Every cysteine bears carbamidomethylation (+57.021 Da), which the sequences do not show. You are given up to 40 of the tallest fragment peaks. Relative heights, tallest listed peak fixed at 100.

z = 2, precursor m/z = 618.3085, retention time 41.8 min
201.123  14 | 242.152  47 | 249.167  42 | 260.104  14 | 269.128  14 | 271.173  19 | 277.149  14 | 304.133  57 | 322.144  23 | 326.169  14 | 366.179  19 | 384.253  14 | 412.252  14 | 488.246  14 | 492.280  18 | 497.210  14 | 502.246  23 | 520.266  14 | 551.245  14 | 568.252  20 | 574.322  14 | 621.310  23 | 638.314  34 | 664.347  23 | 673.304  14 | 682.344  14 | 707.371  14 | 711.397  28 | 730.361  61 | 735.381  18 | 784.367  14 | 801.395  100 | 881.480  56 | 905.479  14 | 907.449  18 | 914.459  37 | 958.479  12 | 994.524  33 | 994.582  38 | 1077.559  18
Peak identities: y7+ = 801.395, y6+ = 730.361, b3-H2O+ = 304.133, y8+ = 914.459, b3+ = 322.144, y4+ = 502.246, internal LDH = 366.179, y9+ = 1077.559, y7-NH3+ = 784.367, b5-H2O+ = 488.246
Peptide: GTYLALDHMSK
Chance of being right: 0.99
Mods: none
Formula: C54H86N14O17S
Calculated monoisotopic mass: 1234.6016 Da
Mass error: +0.7 ppm
Bonds covered: 5 of 10
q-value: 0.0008
Neutral mass: 1234.602 Da
Order taken from the database: G1-T2, L6-D7, H8-K11

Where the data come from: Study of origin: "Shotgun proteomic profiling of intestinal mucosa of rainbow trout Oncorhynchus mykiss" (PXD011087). The sample under study is from Oncorhynchus mykiss. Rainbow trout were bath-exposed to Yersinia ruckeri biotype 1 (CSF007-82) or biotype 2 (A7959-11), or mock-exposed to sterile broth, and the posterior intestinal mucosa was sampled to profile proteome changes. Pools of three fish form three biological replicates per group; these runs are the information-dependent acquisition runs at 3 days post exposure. The digest was prepared with trypsin. The mass spectrometer used for acquisition was TripleTOF 5600.